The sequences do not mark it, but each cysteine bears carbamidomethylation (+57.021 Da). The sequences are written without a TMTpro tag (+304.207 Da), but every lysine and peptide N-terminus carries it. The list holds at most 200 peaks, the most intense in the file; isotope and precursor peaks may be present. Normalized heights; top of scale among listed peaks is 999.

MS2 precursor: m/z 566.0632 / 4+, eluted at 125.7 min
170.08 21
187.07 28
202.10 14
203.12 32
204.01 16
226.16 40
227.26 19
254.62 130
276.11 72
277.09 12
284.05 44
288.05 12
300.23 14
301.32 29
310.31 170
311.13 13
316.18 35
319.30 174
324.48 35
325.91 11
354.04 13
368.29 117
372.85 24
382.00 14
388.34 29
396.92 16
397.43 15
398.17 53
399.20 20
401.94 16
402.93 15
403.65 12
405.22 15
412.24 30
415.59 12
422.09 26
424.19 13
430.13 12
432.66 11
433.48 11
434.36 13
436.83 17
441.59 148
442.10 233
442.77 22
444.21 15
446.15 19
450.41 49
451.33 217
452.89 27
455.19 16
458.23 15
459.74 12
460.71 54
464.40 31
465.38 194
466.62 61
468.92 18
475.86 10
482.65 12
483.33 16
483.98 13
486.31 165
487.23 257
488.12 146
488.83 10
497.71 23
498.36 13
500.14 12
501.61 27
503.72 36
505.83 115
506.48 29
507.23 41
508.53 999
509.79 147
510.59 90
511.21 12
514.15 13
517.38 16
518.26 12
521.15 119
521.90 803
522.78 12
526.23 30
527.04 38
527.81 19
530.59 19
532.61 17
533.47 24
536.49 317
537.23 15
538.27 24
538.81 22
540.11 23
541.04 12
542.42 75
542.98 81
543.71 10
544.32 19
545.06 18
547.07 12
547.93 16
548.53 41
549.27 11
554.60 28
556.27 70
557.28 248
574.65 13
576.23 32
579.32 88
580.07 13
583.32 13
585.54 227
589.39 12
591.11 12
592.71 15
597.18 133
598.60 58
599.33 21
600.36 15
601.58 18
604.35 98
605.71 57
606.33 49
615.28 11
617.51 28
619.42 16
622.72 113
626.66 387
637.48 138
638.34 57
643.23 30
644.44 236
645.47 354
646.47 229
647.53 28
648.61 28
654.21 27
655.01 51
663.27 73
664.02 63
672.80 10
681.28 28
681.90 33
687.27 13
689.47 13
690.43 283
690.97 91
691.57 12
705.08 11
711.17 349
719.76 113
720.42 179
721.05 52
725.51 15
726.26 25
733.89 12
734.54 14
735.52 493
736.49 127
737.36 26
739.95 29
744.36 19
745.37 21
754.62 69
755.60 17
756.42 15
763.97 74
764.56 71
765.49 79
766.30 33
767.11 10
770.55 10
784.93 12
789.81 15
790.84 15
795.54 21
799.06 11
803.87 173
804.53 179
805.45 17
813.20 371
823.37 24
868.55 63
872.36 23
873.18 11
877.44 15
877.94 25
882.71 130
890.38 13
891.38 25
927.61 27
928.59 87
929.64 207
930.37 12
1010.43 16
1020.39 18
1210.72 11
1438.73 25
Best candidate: TTDIFQTVDLWEGK, 99%
Modifications: only the fixed ones
Formula: C91[13C]14H163N19[15N]4O31
Theoretical neutral mass: 2260.2236 Da
Mass error: +0.0 ppm
Explained intensity: 34%
Observed mass: 2260.224 Da
Order taken from the database: T2-I4, T7-L10
Peaks accounted for:
508.53  y_2
735.52  b_4
626.66  y_8^2
813.20  b_11^2
711.17  b_10-H2O^2
690.43  y_9^2
442.10  b_5^2
451.33  y_1
319.30  y_3^2
637.48  y_3
597.18  b_8-H2O^2
882.71  b_5
736.49  b_4 isotope
368.29  b_4^2
505.83  b_6^2
604.35  b_3-H2O
928.59  y_13^2
763.97  y_10^2
638.34  y_3 isotope
1438.73  b_10

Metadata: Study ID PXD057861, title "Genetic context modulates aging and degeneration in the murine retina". Material from Mus musculus was analysed. Recorded for this sample: material: retina; mixed conditions: nine mouse strains at 4, 12 and 18 months, both sexes, plus pooled carrier channel. Proteolysis was carried out with trypsin. Instrument used: Orbitrap Eclipse. Fragmentation used: CID. Expect fragment mass errors of up to 0.5 m/z.